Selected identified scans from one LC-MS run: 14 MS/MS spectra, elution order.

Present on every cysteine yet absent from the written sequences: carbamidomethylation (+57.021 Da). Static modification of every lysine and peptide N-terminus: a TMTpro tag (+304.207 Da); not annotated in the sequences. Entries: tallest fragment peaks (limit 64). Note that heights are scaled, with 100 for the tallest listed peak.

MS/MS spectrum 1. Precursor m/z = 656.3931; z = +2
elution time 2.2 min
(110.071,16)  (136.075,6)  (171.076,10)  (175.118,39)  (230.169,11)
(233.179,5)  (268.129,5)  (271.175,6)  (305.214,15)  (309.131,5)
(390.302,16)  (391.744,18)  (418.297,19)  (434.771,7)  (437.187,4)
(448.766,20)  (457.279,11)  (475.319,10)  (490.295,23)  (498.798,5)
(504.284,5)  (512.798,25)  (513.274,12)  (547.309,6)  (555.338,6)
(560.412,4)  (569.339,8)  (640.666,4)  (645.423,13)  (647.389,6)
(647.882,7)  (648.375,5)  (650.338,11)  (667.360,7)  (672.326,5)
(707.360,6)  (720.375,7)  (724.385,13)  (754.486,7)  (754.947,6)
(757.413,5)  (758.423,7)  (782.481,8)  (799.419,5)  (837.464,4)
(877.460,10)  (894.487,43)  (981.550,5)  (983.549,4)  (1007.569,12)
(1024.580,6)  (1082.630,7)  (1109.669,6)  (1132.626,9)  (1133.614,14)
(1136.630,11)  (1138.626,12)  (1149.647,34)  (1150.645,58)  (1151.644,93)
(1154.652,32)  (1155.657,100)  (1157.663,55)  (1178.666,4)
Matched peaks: 175.118: y1 +R, 667.360: y5, 724.385: y6 +G, 837.464: y7 +L, 894.487: y8 +G, 418.297: b1 +L, 475.319: b2 +G, 645.423: b4 +LG, 782.481: b5 +H, 391.744: b5^2, 448.766: b6^2 +N, 1024.580: b7 +Q, 512.798: b7^2, 569.339: b8^2 +I, 271.175: y2-NH3, 513.274: y4-NH3, 650.338: y5-NH3, 707.360: y6-NH3, 877.460: y8-NH3, 504.284: b7-NH3^2, 390.302: a1, 560.412: a3, 754.486: a5, 647.389: prec-H2O^2, 647.882: prec-NH3^2, 309.131: int. GHN, 437.187: int. GHNQ, 110.071: H immonium, 305.214: whole tag
Top candidate: LGLGHNQIR (high, 99%)

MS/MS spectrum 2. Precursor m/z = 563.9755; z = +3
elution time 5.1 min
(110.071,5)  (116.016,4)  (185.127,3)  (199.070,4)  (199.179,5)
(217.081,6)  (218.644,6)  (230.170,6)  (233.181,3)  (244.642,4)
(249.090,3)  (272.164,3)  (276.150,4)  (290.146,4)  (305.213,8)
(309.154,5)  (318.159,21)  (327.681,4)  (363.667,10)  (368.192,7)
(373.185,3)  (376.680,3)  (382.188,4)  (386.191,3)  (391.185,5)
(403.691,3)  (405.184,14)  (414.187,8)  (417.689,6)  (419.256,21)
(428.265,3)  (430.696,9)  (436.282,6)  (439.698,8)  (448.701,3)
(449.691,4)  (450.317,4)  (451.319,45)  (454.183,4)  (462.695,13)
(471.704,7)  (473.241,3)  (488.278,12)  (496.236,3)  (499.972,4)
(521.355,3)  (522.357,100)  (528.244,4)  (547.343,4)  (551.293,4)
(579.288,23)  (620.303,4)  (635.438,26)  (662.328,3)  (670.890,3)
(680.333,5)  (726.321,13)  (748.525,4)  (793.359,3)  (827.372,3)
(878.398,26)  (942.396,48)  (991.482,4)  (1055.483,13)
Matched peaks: 451.319: y1 +K, 522.357: y2 +A, 635.438: y3 +L, 748.525: y4 +L, 419.256: b1 +N, 579.288: b2 +C, 726.321: b3 +M[Oxidation], 827.372: b4 +T, 942.396: b5 +D, 1055.483: b6 +L, 662.328: b3-CH4SO, 878.398: b5-CH4SO, 991.482: b6-CH4SO, 551.293: a2, 185.127: int. LA, 199.070: int. TD-H2O, 217.081: int. TD, 249.090: int. M[Oxidation]T, 305.213: whole tag
Top candidate: NCM[Oxidation]TDLLAK (high, 99%)

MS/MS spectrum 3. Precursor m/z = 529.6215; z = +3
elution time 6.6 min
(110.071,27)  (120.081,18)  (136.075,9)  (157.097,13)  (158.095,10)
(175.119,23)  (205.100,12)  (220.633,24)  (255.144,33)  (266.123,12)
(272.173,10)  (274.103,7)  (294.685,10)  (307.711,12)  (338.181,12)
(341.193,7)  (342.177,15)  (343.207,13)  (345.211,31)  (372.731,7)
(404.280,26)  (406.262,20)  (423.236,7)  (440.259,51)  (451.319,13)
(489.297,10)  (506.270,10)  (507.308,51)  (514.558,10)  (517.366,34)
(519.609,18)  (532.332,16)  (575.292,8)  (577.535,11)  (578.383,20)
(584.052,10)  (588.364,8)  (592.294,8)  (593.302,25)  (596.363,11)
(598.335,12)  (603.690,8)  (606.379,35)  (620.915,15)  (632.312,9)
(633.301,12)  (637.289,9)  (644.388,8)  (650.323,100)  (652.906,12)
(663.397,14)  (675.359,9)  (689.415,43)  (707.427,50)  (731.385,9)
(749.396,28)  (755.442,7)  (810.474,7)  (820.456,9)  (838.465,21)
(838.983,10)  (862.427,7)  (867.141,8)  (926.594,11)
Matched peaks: 175.119: y1 +R, 272.173: y2 +P, 506.270: y4 +FS, 593.302: y5 +S, 650.323: y6 +G, 749.396: y7 +V, 406.262: b1 +T, 507.308: b2 +T, 606.379: b3 +V, 707.427: b4 +T, 838.465: b5 +M, 158.095: y1-NH3, 255.144: y2-NH3, 341.193: y3-H2O, 342.177: y3-NH3, 575.292: y5-H2O, 632.312: y6-H2O, 633.301: y6-NH3, 731.385: y7-H2O, 862.427: y8-H2O, 489.297: b2-H2O, 588.364: b3-H2O, 689.415: b4-H2O, 820.456: b5-H2O, 578.383: a3, 810.474: a5, 157.097: int. VG, 120.081: F immonium
Top candidate: TTVTMVGSFSPR (high, 99%)

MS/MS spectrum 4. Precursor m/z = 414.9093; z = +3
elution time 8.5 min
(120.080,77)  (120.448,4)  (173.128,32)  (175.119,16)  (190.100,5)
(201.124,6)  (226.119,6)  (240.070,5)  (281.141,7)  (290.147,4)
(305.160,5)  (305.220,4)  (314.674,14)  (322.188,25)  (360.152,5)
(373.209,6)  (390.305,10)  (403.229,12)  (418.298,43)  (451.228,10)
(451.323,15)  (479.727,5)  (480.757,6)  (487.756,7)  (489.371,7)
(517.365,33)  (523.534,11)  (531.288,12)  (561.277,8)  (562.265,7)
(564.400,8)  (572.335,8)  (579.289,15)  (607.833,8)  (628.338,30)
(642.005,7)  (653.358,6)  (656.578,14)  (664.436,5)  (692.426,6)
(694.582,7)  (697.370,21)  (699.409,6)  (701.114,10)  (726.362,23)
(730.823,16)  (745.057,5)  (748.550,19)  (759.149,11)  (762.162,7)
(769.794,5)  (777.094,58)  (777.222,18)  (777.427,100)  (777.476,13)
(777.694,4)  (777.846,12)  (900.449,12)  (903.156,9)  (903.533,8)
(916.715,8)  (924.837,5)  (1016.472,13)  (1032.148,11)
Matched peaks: 175.119: y1 +R, 322.188: y2 +F, 451.228: y3 +E, 226.119: y3^2, 579.289: y4 +Q, 290.147: y4^2, 726.362: y5 +F, 418.298: b1 +I, 517.365: b2 +V, 664.436: b3 +F, 305.160: y2-NH3, 561.277: y4-H2O, 562.265: y4-NH3, 281.141: y4-H2O^2, 903.533: b5-H2O, 390.305: a1, 489.371: a2, 120.080: F immonium
Top candidate: IVFQEFR (high, 99%)

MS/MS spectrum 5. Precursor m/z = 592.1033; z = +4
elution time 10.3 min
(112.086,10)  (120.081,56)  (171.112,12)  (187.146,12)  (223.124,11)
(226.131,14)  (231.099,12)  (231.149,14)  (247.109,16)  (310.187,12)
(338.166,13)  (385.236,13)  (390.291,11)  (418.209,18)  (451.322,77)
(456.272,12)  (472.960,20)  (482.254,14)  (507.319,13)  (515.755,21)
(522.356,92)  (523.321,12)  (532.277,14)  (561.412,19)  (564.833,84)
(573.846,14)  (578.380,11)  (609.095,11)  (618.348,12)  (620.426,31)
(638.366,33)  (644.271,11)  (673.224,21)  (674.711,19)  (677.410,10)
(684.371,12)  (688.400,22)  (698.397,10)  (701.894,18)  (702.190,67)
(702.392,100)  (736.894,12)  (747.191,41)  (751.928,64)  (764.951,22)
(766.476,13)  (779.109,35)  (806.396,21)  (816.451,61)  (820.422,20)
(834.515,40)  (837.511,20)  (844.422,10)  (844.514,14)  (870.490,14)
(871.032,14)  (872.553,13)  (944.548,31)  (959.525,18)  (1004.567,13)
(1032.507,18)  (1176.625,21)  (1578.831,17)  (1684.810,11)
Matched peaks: 451.322: y1 +K, 522.356: y2 +A, 507.319: b3^2 +KFE, 564.833: b4^2 +D, 638.366: b5^2 +F, 702.392: b6^2 +Q, 751.928: b7^2 +V, 816.451: b8^2 +E, 120.081: F immonium
Top candidate: KFEDFQVELVAK (high, 99%)

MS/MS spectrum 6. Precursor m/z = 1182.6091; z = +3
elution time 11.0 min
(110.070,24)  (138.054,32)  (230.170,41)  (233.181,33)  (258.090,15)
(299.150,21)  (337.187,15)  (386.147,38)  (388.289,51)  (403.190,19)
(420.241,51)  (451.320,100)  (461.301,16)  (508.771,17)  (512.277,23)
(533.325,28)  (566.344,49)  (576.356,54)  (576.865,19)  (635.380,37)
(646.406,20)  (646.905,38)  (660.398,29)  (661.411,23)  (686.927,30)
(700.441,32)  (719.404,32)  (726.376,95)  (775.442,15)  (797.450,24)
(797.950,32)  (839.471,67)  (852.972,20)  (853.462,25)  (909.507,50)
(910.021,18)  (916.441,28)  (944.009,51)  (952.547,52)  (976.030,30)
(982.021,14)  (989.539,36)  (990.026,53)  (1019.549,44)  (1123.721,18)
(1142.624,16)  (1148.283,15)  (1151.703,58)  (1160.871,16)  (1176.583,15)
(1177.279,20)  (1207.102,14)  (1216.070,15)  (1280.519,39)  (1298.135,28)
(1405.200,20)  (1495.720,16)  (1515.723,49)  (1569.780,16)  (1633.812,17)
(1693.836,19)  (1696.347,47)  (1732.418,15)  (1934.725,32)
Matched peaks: 451.320: y1 +K, 566.344: y2 +D, 726.376: y3 +C, 839.471: y4 +L, 952.547: y5 +I, 420.241: b1 +D, 533.325: b2 +I, 719.404: b3 +W, 1151.703: b4 +K, 576.356: b4^2, 660.398: b6^2 +PA, 852.972: b9^2 +PCQ, 909.507: b10^2 +I, 989.539: b11^2 +C, 1176.583: b14^2 +VCD, 1405.200: y19-H2O^2, 386.147: int. PCQ
Top candidate: DIWKPAPCQICVCDNGAILCDK (high, 99%)

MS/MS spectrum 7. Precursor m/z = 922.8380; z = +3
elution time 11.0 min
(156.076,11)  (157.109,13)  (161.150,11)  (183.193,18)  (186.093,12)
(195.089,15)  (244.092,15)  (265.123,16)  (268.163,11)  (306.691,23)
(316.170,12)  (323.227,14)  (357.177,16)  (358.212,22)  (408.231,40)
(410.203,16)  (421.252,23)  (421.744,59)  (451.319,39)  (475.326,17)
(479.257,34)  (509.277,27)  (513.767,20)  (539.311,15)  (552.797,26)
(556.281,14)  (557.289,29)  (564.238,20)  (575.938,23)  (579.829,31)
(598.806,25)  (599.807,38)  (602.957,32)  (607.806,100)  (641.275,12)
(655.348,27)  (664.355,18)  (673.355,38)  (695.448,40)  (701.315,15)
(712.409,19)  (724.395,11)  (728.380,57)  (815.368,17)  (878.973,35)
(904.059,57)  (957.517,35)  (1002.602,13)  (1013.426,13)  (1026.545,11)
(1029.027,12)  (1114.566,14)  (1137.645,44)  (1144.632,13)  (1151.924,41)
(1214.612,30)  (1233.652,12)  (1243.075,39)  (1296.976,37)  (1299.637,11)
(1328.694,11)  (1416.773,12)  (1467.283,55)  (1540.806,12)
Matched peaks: 451.319: y1 +K, 695.448: y3 +PF, 475.326: b2 +VA, 306.691: b3^2 +H, 421.744: b5^2 +MV, 957.517: b6 +D, 479.257: b6^2, 673.355: b10^2, 1416.773: b11 +A, 1026.545: b7-H2O, 513.767: b7-H2O^2, 557.289: b8-H2O^2, 1214.612: b9-H2O, 607.806: b9-H2O^2, 664.355: b10-H2O^2, 728.380: b12-H2O^2, 357.177: int. PGTT
Top candidate: VAHMVDSSTLAGLEPGTTPFK (fairly high, 90%)

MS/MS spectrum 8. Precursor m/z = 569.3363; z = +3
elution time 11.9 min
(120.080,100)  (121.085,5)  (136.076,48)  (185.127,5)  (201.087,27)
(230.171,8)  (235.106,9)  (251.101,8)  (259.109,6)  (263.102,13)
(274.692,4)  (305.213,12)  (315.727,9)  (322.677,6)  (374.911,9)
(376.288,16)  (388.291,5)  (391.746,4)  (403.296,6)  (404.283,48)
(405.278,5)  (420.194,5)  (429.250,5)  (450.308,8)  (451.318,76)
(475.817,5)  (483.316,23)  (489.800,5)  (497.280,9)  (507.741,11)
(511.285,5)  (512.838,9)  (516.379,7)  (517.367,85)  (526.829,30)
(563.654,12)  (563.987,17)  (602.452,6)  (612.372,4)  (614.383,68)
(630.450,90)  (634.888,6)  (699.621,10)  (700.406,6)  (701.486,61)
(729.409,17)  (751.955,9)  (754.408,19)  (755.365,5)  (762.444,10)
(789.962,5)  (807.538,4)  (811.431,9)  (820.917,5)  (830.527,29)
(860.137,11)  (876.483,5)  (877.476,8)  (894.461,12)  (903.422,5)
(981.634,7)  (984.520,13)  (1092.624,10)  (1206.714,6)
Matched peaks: 451.318: y1 +K, 614.383: y2 +Y, 729.409: y3 +D, 876.483: y4 +F, 404.283: b1 +V, 517.367: b2 +I, 630.450: b3 +L, 701.486: b4 +A, 830.527: b5 +E, 1092.624: b7 +FD, 376.288: a1, 602.452: a3, 185.127: int. LA, 201.087: int. AE, 235.106: int. FD-CO, 263.102: int. FD, 120.080: F immonium, 136.076: Y immonium, 305.213: whole tag, 121.085: F immonium iso1
Top candidate: VILAEFDYK (high, 99%)

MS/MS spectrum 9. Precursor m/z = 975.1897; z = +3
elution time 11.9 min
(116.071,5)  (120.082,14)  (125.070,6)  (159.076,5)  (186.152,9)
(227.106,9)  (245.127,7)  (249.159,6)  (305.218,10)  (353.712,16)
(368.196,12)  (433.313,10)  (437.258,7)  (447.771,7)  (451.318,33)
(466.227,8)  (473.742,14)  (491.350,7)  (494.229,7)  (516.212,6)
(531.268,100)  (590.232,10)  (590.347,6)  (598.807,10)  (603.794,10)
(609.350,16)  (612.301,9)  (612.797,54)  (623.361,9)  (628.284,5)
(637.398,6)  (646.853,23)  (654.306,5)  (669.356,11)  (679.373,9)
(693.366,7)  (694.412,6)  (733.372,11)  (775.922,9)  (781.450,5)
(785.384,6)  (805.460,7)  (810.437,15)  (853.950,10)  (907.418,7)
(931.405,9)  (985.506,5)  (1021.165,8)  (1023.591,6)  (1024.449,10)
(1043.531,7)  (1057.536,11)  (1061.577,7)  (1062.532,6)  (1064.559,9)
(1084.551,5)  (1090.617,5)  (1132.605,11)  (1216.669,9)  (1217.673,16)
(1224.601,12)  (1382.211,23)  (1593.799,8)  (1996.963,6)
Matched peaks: 451.318: y1 +K, 637.398: y2 +W, 781.450: y4 +GS, 447.771: y5^2 +I, 1023.591: y6 +E, 1217.673: y8 +PP, 609.350: y8^2, 810.437: b5, 531.268: b7^2 +HN, 1224.601: b8 +Y, 612.797: b8^2, 669.356: b9^2 +L, 733.372: b10^2 +Q, 1593.799: b11 +Q, 853.950: b12^2 +L, 353.712: y3-H2O^2, 1043.531: b7-H2O, 603.794: b8-H2O^2, 120.082: F immonium
Top candidate: TFAADHNYLQQLPPEIGSWK (high, 99%)

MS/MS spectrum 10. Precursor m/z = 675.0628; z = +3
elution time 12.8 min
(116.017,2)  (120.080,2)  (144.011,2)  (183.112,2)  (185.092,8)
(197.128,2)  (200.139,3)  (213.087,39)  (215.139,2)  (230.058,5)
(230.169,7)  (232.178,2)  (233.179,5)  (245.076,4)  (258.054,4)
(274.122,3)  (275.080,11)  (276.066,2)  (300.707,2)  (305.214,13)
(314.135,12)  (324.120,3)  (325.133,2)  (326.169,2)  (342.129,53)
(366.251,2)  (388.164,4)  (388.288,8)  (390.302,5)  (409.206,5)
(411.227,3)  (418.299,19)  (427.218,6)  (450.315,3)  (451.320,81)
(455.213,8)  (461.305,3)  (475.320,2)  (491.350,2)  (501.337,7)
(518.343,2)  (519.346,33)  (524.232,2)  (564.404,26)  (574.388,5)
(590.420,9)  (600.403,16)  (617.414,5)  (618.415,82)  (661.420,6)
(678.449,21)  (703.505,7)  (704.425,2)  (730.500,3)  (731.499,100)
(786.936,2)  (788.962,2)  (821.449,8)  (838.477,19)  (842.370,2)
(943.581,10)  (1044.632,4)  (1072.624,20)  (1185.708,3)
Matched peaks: 451.320: y1 +K, 564.404: y2 +L, 678.449: y3 +N, 838.477: y4 +C, 418.299: b1 +L, 519.346: b2 +T, 618.415: b3 +V, 731.499: b4 +L, 943.581: b6 +PD, 1072.624: b7 +E, 1185.708: b8 +I, 661.420: y3-NH3, 821.449: y4-NH3, 411.227: y4-NH3^2, 501.337: b2-H2O, 600.403: b3-H2O, 390.302: a1, 491.350: a2, 590.420: a3, 703.505: a4, 1044.632: a7, 185.092: int. PD-CO, 213.087: int. PD, 245.076: int. DE, 274.122: int. IC, 275.080: int. CN, 324.120: int. PDE-H2O, 326.169: int. LPD, 342.129: int. PDE, 388.164: int. ICN, 455.213: int. LPDE, 305.214: whole tag
Top candidate: LTVLPDEICNLK (high, 99%)

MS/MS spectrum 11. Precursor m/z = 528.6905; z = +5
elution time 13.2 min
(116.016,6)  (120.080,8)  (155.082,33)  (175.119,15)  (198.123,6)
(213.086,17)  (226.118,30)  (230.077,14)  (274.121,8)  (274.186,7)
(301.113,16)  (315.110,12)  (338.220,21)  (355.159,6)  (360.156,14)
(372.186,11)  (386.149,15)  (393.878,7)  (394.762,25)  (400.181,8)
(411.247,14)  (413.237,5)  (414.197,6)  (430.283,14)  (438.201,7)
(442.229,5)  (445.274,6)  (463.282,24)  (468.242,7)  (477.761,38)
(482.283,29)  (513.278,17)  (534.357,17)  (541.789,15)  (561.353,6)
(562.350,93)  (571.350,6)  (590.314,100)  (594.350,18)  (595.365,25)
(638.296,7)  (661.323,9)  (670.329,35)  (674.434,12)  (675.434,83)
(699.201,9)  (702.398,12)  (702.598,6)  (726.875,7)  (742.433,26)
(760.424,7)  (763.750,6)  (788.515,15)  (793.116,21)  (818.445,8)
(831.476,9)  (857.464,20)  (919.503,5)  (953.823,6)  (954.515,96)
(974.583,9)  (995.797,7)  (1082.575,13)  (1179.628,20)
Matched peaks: 175.119: y1 +R, 274.186: y2 +V, 411.247: y3 +H, 482.283: y4 +A, 595.365: y5 +L, 742.433: y6 +F, 857.464: y7 +D, 954.515: y8 +P, 477.761: y8^2, 513.278: y9^2 +A, 1082.575: y10 +G, 541.789: y10^2, 1179.628: y11 +P, 590.314: y11^2, 393.878: y11^3, 670.329: y12^2 +C, 726.875: y13^2 +I, 463.282: b2 +GT, 562.350: b3 +V, 675.434: b4 +L, 788.515: b5 +L, 974.583: b7 +AD, 661.323: y12-H2O^2, 445.274: b2-H2O, 534.357: a3, 155.082: int. PG, 213.086: int. PD, 226.118: int. PGA, 230.077: int. DN, 274.121: int. IC, 301.113: int. ADN, 315.110: int. CPG, 360.156: int. PDF, 386.149: int. CPGA, 400.181: int. ADNV, 413.237: int. LLAD, 414.197: int. LADN, 442.229: int. DNVI, 120.080: F immonium
Top candidate: GTVLLADNVICPGAPDFLAHVR (high, 99%)

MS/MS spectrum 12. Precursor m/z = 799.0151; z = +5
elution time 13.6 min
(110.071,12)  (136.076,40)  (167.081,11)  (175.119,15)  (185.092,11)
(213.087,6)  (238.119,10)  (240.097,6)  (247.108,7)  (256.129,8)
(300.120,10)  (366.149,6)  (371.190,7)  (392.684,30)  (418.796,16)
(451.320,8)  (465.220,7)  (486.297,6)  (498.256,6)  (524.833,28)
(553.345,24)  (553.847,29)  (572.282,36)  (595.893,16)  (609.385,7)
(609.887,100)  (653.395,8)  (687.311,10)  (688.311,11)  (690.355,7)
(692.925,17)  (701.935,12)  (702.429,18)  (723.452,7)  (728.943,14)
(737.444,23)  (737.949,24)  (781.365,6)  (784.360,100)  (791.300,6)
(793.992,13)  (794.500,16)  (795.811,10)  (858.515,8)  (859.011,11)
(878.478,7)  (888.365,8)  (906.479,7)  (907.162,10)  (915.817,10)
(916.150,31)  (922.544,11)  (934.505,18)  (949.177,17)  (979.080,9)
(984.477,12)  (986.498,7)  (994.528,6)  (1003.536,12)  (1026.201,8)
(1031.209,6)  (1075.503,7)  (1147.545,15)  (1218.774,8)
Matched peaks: 175.119: y1 +R, 572.282: y4 +SYF, 687.311: y5 +D, 784.360: y6 +P, 392.684: y6^2, 984.477: y8 +TV, 1147.545: y9 +Y, 418.796: b2^2 +KV, 524.833: b4^2 +PD, 553.345: b5^2 +G, 1218.774: b6 +L, 609.887: b6^2, 701.935: b8^2 +PS, 737.444: b9^2 +A, 793.992: b10^2 +L, 858.515: b11^2 +E, 922.544: b12^2 +Q, 979.080: b13^2 +L, 915.817: b19^3, 692.925: b8-H2O^2, 728.943: b9-NH3^2, 167.081: int. PS-H2O, 185.092: int. PS, 213.087: int. PD, 238.119: int. PSA-H2O, 256.129: int. PSA, 300.120: int. PDS, 366.149: int. HNN, 371.190: int. LEQ, 465.220: int. HNNV, 498.256: int. PSALE, 110.071: H immonium, 136.076: Y immonium, 553.847: b5^2 iso1, 737.949: b9^2 iso1, 794.500: b10^2 iso1, 859.011: b11^2 iso1
Top candidate: KVPDGLPSALEQLYMEHNNVYTVPDSYFR (high, 99%)

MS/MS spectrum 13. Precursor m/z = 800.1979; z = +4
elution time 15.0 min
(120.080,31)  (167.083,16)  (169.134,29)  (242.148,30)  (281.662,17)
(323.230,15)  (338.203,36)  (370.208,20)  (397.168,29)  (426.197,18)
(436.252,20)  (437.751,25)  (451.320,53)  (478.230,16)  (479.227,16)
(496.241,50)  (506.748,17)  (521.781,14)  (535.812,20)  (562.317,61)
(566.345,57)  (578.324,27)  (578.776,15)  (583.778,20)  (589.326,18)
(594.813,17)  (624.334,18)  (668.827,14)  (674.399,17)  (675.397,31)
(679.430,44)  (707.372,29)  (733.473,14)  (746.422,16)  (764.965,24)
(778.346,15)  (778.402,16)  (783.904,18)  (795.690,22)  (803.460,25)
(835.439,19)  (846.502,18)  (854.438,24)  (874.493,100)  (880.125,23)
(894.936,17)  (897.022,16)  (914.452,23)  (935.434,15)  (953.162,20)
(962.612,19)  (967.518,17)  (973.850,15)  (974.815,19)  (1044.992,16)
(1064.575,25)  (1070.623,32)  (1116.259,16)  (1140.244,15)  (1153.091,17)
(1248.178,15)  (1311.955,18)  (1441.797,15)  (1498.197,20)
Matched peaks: 451.320: y1 +K, 566.345: y2 +D, 679.430: y3 +L, 962.612: y6 +GLL, 967.518: y15^2, 1064.575: y17^2 +PP, 562.317: b2 +EQ, 675.397: b3 +L, 803.460: b4 +Q, 874.493: b5 +A, 1070.623: b7 +PV, 846.502: a5, 795.690: prec-H2O^4, 370.208: int. QLQ, 397.168: int. PPDS, 496.241: int. PPDSV
Top candidate: EQLQAPVPPDSVPSLQNMGLLLDK (fairly high, 90%)

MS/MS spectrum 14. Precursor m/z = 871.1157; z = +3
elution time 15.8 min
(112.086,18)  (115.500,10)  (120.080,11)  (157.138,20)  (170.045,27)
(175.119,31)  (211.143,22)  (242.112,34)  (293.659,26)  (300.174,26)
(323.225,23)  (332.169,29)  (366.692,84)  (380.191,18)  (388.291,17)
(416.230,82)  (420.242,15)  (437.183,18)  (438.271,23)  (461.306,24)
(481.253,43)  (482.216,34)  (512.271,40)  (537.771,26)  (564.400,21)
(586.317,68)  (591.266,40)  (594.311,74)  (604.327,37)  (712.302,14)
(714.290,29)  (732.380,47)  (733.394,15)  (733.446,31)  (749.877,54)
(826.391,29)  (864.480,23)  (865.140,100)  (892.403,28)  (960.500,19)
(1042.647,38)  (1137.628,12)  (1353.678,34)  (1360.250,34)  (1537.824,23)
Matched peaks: 175.119: y1 +R, 482.216: y3 +CF, 712.302: y5 +TE, 1353.678: y11, 1537.824: y13 +LA, 420.242: b1 +D, 604.327: b3 +PS, 732.380: b4 +Q, 960.500: b6 +VE, 586.317: b3-H2O, 112.086: R-NH3 immonium, 120.080: F immonium
Top candidate: DPSQVENLASSLQLITECFR (fairly high, 90%)

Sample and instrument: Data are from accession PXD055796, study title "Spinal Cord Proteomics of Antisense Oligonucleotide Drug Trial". The sample comes from Homo sapiens. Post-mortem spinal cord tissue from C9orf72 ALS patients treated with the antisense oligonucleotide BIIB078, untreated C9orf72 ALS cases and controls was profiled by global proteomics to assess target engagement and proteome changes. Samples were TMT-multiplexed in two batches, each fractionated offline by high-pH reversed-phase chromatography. Protease used: trypsin. Instrument = Orbitrap Astral; fragmentation = HCD.